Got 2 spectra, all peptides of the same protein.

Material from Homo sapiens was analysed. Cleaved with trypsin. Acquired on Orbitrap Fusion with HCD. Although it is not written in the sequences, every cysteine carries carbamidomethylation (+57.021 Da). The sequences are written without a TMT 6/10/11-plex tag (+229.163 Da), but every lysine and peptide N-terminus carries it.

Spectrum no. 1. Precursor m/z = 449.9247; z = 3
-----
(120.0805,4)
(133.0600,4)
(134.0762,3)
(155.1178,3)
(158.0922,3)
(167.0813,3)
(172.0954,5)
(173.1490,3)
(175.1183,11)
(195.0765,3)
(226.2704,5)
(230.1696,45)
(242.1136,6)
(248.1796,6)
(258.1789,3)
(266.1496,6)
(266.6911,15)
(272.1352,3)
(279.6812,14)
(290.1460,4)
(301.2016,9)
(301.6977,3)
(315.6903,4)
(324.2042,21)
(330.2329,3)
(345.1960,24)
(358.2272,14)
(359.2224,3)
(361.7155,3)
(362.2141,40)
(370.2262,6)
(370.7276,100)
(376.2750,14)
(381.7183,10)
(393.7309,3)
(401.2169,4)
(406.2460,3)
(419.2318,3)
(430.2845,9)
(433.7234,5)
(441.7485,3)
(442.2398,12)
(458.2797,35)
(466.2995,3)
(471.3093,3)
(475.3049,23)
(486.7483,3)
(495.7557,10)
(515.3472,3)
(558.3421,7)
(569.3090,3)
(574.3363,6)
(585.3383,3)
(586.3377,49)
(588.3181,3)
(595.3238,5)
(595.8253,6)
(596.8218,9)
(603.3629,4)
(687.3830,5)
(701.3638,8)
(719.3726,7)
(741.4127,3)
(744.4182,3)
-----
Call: QIDDN[Deamidated]RK
Posterior probability: 0.99
Runners-up: none in contention
Peak identities:
ion	m/z
b3	586.3377
whole tag	230.1696
y3++	324.2042
y2++	266.6911
y1	376.2750
b1	358.2272
y4++	381.7183
b4	701.3638
a3	558.3421
y3-NH3++	315.6903
b2	471.3093
b6++	486.7483
y2-NH3++	258.1789
y2-NH3	515.3472
a1	330.2329
y4-H2O	744.4182
b3-NH3	569.3090

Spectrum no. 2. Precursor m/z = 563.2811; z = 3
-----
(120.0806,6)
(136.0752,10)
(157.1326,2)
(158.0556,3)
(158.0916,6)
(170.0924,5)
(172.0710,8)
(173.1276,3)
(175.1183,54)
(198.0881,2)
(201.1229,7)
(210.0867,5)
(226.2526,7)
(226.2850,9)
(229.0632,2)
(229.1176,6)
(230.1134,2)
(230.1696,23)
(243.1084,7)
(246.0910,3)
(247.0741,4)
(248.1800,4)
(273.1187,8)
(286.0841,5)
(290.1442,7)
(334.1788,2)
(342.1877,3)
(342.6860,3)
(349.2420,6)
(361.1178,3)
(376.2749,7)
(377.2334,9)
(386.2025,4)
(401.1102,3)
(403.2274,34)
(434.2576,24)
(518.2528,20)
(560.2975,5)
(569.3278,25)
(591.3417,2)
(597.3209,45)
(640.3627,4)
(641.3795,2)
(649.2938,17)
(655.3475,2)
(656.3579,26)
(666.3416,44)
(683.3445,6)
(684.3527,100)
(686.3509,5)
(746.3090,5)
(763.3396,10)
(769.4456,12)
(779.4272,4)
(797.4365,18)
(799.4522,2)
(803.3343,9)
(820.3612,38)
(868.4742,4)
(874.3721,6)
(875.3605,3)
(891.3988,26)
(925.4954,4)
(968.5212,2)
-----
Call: FGYSIAGNMDLDR
Posterior probability: 0.99
Runners-up: none in contention
Peak identities:
ion	m/z
b4	684.3527
y1	175.1183
b3	597.3209
b4-H2O	666.3416
y7	820.3612
y3	403.2274
y8	891.3988
a4	656.3579
a3	569.3278
b2	434.2576
whole tag	230.1696
y4	518.2528
b5	797.4365
y5	649.2938
a5	769.4456
imm Y	136.0752
y6	763.3396
b1	377.2334
y7-NH3	803.3343
y2-NH3	273.1187
int GN	172.0710
int AGN	243.1084
int SI	201.1229
y2	290.1442
y8-NH3	874.3721
int DL	229.1176
y1-NH3	158.0916
a1	349.2420
imm F	120.0806
y6-NH3	746.3090
b5-H2O	779.4272
b7	925.4954
b6	868.4742
y3-NH3	386.2025
int MD	247.0741
int NM	246.0910
int SI-CO	173.1276
int NMD	361.1178

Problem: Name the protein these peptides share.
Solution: Integrin alpha-6 (ITGA6, P23229).

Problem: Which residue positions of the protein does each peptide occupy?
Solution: FGYSIAGNMDLDR (471-483), QIDDNRK (947-953).

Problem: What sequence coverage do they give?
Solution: 20 of its 1130 residues (2%).